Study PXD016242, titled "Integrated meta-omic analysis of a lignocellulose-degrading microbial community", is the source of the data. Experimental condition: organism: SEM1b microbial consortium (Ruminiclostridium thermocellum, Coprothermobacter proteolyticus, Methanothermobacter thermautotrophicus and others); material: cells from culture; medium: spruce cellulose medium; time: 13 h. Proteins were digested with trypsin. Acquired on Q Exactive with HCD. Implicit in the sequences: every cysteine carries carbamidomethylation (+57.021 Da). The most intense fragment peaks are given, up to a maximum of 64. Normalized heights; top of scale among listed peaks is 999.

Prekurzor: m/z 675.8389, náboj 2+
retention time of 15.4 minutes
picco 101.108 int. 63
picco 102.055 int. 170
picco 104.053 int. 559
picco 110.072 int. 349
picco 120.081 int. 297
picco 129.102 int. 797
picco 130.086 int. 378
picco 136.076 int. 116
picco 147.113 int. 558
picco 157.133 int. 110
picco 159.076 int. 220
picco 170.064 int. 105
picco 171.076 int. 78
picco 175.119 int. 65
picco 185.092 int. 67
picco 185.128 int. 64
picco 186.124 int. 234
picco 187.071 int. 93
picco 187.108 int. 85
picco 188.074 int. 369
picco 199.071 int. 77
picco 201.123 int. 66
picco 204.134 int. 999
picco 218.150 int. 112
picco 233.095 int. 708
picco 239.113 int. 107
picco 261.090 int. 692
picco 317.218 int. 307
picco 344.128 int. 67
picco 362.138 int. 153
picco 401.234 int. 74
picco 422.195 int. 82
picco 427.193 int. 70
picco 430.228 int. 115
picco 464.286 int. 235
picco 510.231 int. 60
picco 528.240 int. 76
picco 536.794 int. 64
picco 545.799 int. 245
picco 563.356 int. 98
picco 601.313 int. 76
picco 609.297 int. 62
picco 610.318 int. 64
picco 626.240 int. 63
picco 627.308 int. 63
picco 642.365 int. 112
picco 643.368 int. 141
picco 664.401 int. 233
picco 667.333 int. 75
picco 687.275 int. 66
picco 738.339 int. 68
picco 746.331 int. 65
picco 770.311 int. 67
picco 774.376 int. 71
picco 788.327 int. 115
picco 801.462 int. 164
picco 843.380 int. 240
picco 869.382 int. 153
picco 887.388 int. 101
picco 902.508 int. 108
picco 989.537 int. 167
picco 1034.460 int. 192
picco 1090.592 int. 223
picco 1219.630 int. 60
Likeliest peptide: METSTHTVFLGK 99%
Mods: none | Elemental formula: C59H95N15O19S | Calculated monoisotopic mass: 1349.6649 Da | Error: -1.3 ppm | Bond coverage: 11 of 11 | Neutral mass: 1349.663 Da | Order not fixed by the main ion series: none
What each peak is: 101.108 imm. K, 102.055 imm. E, 104.053 imm. M, 110.072 imm. H, 120.081 imm. F, 129.102 y1-H2O+, 130.086 y1-NH3+, 147.113 y1+, 186.124 y2-H2O+, 187.108 y2-NH3+, 201.123 int(TV), 204.134 y2+, 233.095 a2+, 239.113 int(TH), 261.090 b2+, 317.218 y3+, 344.128 b3-H2O+, 362.138 b3+, 401.234 y7++, 427.193 int(TSTH), 464.286 y4+, 536.794 y10-H2O++, 545.799 y10++, 563.356 y5+, 601.313 y11-H2O++, 610.318 y11++, 664.401 y6+, 687.275 b6+, 770.311 b7-H2O+, 788.327 b7+, 801.462 y7+, 869.382 b8-H2O+, 887.388 b8+, 902.508 y8+, 989.537 y9+, 1034.460 b9+, 1090.592 y10+, 1219.630 y11+